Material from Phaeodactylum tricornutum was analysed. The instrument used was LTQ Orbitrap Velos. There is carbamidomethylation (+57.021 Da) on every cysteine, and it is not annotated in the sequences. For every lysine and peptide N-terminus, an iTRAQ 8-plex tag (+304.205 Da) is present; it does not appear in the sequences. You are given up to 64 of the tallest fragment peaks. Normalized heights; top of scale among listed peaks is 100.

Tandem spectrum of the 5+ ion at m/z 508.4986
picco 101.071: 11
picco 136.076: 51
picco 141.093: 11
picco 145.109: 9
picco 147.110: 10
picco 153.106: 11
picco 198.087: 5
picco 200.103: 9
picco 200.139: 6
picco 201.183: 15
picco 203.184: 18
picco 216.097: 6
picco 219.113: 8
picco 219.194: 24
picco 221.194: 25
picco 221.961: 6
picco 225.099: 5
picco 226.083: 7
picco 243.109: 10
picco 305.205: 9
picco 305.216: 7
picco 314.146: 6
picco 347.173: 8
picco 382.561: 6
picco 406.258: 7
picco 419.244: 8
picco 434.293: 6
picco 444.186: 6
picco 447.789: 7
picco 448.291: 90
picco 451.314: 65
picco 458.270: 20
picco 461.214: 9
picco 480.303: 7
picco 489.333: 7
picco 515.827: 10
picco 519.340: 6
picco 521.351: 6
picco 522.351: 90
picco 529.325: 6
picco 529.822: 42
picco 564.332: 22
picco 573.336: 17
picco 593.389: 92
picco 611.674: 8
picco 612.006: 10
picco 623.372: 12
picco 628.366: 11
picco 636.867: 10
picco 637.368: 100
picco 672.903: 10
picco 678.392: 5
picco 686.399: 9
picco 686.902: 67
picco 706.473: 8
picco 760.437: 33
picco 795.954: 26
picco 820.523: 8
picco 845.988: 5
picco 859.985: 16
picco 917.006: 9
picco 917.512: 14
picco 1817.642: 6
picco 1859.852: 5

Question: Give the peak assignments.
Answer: 451.314 (y1); 522.351 (y2); 593.389 (y3); 706.473 (y4); 820.523 (y5); 406.258 (b1); 448.291 (b3++); 529.822 (b4++); 573.336 (b5++); 637.368 (b6++); 686.902 (b7++); 760.437 (b8++); 795.954 (b9++); 859.985 (b10++); 917.006 (b11++); 434.293 (y1-NH3); 564.332 (b5-H2O++); 628.366 (b6-H2O++); 678.392 (b7-NH3++); 198.087 (SQ-H2O internal); 200.103 (AQ internal); 216.097 (SQ internal); 219.113 (FA internal); 243.109 (QN internal); 314.146 (AQN internal); 347.173 (FAQ internal); 461.214 (FAQN internal); 101.071 (imm(Q)); 136.076 (imm(Y)); 305.216 (cleaved tag); 917.512 (b11++ M+1)

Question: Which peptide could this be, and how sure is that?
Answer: TGKYSQVFAQNIAAK (prob. 99%)

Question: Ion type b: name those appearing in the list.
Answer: b1, b3, b4, b5, b6, b7, b8, b9, b10 and b11.

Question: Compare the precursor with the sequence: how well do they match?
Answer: Error in ppm: -6.6 (calculated m/z 508.5020).

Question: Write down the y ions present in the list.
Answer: y1, y2, y3, y4 and y5.

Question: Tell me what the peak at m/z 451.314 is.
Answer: Identity of m/z 451.314: y1 - the last residue (K), charge 1+.